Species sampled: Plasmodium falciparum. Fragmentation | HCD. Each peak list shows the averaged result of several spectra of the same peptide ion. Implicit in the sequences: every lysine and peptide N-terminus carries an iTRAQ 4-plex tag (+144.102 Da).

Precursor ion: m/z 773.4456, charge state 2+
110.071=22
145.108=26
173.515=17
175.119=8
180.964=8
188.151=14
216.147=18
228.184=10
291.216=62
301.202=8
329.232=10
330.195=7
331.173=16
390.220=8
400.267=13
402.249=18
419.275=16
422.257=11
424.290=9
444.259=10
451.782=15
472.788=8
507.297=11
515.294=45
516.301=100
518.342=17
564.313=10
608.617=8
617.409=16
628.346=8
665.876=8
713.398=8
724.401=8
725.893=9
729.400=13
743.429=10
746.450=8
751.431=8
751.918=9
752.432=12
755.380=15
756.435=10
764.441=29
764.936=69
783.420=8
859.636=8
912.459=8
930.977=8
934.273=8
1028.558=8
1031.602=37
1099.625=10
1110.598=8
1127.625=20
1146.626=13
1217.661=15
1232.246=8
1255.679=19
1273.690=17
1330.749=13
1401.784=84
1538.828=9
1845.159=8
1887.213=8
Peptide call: ALADEREVVQK - firm
Modified residues: only the fixed ones | Share of listed intensity explained: 62% | Bonds covered: 10 of 10 | Stretches of unproven order: none
Fragment assignments: tag ion at 145.108, a1 at 188.151, b1 at 216.147, y1 at 291.216, b2 at 329.232, b3 at 400.267, y2-NH3 at 402.249, y2 at 419.275, y6 2+ at 451.782, y7-H2O 2+ at 507.297, b4 at 515.294, y7 2+ at 516.301, y3 at 518.342, b9 2+ at 564.313, y4 at 617.409, b10 2+ at 628.346, y10 2+ at 665.876, y5 at 746.450, p-H2O 2+ at 764.441, p-NH3 2+ at 764.936, b6-NH3 at 783.420, b7-NH3 at 912.459, b8 at 1028.558, y7 at 1031.602, a9 at 1099.625, b9-NH3 at 1110.598, b9 at 1127.625, y8 at 1146.626, y9 at 1217.661, b10 at 1255.679, y10 at 1330.749